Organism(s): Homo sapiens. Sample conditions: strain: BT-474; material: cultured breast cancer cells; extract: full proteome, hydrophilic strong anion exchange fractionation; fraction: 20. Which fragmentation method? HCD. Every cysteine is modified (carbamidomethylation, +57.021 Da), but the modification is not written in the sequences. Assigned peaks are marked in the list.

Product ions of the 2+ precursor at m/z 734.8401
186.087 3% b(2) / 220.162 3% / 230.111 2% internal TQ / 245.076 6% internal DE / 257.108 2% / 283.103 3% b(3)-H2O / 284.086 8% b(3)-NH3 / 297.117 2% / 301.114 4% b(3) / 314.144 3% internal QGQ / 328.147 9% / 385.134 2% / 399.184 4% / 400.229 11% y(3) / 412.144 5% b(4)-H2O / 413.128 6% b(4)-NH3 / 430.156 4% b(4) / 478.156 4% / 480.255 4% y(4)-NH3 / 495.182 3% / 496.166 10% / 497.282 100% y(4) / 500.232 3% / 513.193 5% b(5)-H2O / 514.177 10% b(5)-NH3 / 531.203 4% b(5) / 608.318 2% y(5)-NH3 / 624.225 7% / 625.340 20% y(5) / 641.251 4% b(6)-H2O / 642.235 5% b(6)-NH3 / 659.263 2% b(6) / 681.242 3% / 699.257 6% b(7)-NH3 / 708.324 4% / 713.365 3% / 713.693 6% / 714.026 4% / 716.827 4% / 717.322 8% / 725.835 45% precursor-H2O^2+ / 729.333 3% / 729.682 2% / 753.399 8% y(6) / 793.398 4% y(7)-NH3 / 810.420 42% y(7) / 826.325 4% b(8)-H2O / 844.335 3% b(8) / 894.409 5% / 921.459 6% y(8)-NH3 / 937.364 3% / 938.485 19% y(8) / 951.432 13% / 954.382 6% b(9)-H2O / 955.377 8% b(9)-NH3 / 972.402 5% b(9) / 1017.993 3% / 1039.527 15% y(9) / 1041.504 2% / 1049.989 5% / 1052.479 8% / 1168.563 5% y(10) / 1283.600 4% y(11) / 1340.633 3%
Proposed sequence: QGDETQGQQPPQR, 0.99
Modifications: none
Formula: C58H93N21O24
Calculated monoisotopic mass: 1467.6702 Da
Mass error: -3.1 ppm
Source protein: Y-box-binding protein 1 (YBX1, P67809)
Protein positions: 267-279
Taxon: Homo sapiens
Neutral mass: 1467.666 Da
Residues the ladder does not order: Q1-G2, P11-R13